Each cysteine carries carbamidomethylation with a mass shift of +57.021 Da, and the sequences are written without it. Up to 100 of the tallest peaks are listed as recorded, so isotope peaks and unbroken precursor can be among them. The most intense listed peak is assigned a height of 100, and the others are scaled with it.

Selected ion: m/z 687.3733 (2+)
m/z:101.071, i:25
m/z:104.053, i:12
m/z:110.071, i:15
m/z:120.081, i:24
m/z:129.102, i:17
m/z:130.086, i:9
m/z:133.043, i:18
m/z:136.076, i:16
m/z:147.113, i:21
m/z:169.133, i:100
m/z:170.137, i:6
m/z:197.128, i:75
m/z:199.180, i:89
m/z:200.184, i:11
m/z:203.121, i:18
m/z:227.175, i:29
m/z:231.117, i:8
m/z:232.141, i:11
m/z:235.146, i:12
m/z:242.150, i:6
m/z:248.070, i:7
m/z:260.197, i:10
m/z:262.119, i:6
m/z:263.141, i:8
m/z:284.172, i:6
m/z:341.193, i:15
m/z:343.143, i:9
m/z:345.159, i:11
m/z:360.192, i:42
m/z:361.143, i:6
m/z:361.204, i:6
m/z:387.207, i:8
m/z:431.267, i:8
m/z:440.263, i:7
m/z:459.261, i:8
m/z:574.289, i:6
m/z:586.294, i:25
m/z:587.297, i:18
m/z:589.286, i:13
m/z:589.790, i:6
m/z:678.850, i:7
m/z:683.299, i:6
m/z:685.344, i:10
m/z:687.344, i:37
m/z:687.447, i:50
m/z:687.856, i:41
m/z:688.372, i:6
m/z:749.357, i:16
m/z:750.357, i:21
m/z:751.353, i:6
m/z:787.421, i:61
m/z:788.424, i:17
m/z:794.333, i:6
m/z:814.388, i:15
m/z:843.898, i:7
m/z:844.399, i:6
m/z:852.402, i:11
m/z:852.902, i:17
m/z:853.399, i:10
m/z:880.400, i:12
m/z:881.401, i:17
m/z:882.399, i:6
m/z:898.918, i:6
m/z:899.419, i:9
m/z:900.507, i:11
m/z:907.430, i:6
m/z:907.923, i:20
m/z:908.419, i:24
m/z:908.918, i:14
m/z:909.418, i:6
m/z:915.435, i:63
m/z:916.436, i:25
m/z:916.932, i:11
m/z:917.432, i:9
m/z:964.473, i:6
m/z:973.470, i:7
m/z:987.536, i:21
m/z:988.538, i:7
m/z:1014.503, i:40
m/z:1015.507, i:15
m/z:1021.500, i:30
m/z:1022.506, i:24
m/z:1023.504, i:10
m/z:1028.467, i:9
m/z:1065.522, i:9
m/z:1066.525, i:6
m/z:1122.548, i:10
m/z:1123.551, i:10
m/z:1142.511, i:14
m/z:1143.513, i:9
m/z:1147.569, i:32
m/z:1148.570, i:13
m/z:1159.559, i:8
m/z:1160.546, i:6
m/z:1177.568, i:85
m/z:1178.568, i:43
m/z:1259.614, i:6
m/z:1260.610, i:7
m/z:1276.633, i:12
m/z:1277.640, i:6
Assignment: LLCSLPDSELVK
Assignment confidence: very strong
Modifications: only the fixed ones | Formula: C60H104N14O20S | Calculated monoisotopic mass: 1372.7272 Da | Matched intensity: 21% | Bond coverage: 5 of 11
Assigned peaks: a2 = 199.180 | y7 = 787.421 | y10 = 1147.569 | b2 = 227.175 | y9 = 987.536 | y1 = 147.113 | immonium C(cam) = 133.043 | y1-H2O = 129.102 | y7 isotope = 788.424 | y10 isotope = 1148.570 | y8 = 900.507 | a2 isotope = 200.184 | y1-NH3 = 130.086 | b3 = 387.207 | y9 isotope = 988.538 | y10(2+) = 574.289
Probable co-eluting peptide: MVNFMYPAADGR (2+), giving b2 = 231.117 | y2 = 232.141 | b3 = 345.159 | y6 = 586.294 | y7 = 749.357 | y8 = 880.400

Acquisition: Cleavage enzyme: trypsin. Measured on Orbitrap Exploris 480 (HCD).